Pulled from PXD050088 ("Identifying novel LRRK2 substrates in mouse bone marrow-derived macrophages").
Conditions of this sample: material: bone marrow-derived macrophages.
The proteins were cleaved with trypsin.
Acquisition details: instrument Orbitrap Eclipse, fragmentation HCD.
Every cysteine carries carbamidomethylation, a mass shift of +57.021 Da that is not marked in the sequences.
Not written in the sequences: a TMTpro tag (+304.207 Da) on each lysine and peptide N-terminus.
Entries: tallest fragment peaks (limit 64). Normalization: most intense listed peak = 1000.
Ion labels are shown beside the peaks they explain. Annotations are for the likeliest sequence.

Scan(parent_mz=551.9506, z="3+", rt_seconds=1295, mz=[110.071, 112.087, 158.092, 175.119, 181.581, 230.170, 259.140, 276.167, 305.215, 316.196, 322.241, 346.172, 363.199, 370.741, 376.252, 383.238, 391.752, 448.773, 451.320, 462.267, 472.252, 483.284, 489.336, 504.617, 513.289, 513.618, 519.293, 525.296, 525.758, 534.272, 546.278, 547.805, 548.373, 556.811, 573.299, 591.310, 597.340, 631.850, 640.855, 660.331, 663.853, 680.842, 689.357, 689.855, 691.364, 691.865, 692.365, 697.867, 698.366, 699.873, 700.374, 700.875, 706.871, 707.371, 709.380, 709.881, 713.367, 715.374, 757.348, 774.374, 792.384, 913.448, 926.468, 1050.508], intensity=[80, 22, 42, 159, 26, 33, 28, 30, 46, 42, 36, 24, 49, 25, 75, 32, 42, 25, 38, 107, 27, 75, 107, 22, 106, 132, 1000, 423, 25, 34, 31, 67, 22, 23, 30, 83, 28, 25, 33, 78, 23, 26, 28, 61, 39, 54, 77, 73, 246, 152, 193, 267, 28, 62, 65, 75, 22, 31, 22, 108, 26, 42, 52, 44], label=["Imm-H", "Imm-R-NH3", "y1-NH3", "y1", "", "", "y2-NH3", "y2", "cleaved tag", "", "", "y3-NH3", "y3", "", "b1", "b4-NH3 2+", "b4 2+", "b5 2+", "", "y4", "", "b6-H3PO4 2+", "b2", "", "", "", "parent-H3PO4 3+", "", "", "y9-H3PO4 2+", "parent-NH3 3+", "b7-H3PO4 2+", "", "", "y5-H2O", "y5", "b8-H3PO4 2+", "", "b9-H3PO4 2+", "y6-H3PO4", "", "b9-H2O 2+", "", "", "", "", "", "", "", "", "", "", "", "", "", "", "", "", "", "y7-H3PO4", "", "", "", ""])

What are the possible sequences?
AIHRNS[+79.9663]EVSTR
Probability: 0.99

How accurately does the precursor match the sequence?
Referenced to the computed m/z of 551.9513, the error is -1.2 ppm.

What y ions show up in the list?
y1, y2, y3, y4 and y5.

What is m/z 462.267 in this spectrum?
At m/z 462.267 the ion is y4, which denotes the last 4 residues (VSTR), charge 1+.